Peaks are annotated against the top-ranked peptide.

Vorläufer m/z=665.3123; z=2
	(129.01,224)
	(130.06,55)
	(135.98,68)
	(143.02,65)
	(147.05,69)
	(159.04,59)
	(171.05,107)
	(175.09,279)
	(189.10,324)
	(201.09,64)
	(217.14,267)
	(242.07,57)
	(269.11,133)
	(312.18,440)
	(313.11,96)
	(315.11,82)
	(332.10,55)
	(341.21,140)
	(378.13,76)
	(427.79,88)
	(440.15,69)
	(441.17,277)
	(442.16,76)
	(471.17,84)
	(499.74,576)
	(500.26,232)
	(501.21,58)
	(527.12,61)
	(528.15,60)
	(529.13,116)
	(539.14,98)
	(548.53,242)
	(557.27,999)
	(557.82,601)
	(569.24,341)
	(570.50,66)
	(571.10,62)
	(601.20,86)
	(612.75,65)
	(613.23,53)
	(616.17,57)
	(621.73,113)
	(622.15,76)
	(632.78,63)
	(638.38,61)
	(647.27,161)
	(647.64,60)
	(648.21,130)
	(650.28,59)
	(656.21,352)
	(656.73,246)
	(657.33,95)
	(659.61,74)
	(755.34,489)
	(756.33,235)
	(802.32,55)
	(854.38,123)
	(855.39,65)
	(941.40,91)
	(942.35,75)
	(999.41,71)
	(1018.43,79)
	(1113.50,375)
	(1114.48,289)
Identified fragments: 557.27 = y(9)++, 499.74 = y(8)++, 755.34 = y(5)+, 312.18 = y(2)+, 1113.50 = y(9)+, 656.21 = p-H2O++, 569.24 = y(4)+, 189.10 = a(2)+, 1114.48 = y(9)+ M+1, 175.09 = y(1)+, 441.17 = y(3)+, 217.14 = b(2)+, 756.33 = y(5)+ M+1, 854.38 = y(6)+, 621.73 = y(10)++, 941.40 = y(7)+, 427.79 = y(6)++, 471.17 = y(7)++, 315.11 = b(3)-NH3+, 1018.43 = b(9)+, 442.16 = y(3)+ M+1, 378.13 = y(5)++, 612.75 = y(10)-H2O++, 855.39 = y(6)+ M+1, 159.04 = imm W, 332.10 = b(3)+
First choice: SEN[Deamidated]GSVWKEHR - fairly confident
Modified residues: deamidation on N3
Chemical formula: C56H84N18O20
Backbone bonds with an ion: 10 of 10
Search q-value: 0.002
Protein match: Ankyrin-1 (ANK1, P16157)
Position in protein: 1011-1021
Protein's organism: Homo sapiens
Measured neutral mass: 1328.610 Da
Order not fixed by the main ion series: none

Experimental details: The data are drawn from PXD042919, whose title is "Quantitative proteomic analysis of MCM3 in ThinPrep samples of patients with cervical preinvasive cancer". Sampled organism(s): Homo sapiens. ThinPrep cell pellet lysed in RapiGest, sonicated, reduced, alkylated and trypsin-digested; nanoLC on PepMap C18 with 30 min gradient; DDA top-speed HCD on Orbitrap Fusion or Fusion Lumos; Mascot search. Sample conditions: material: cervical cytology cells (ThinPrep liquid-based sample); method: Orbitrap Fusion Lumos, DDA. Enzymatic digestion was performed using trypsin. Fragment masses are of low resolution, good to about 0.5 m/z.